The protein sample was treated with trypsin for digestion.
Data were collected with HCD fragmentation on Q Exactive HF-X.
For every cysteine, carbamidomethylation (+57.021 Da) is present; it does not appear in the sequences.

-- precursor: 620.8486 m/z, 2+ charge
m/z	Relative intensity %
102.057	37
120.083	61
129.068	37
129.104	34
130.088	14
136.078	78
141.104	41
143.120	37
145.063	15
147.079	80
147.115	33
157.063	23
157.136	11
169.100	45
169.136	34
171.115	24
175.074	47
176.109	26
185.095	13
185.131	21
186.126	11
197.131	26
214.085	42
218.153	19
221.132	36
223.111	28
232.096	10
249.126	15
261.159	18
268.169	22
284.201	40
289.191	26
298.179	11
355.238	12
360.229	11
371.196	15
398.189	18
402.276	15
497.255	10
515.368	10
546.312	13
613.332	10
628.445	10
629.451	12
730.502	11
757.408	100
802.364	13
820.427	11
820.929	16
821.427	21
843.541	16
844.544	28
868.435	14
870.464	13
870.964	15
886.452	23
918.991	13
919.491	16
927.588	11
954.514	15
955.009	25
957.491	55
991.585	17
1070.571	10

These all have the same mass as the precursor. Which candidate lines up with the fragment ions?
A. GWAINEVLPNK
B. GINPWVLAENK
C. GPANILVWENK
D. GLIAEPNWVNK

D = GLIAEPNWVNK.

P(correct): 99%
Explained peaks: 147.115 -> y1, 261.159 -> y2, 360.229 -> y3, 546.312 -> y4, 757.408 -> y6, 886.452 -> y7, 957.491 -> y8, 1070.571 -> y9, 171.115 -> b2, 284.201 -> b3, 355.238 -> b4, 129.104 -> y1-H2O, 130.088 -> y1-NH3, 868.435 -> y7-H2O, 143.120 -> a2, 398.189 -> PNW internal, 497.255 -> PNWV internal, 102.057 -> E immonium
Probably co-isolated: FTM(+15.99)NTLLLAAK, charge 2, m/z 619.85; its peaks: 218.153 -> y2, 249.126 -> b2, 289.191 -> y3, 402.276 -> y4, 628.445 -> y6, 843.541 -> y8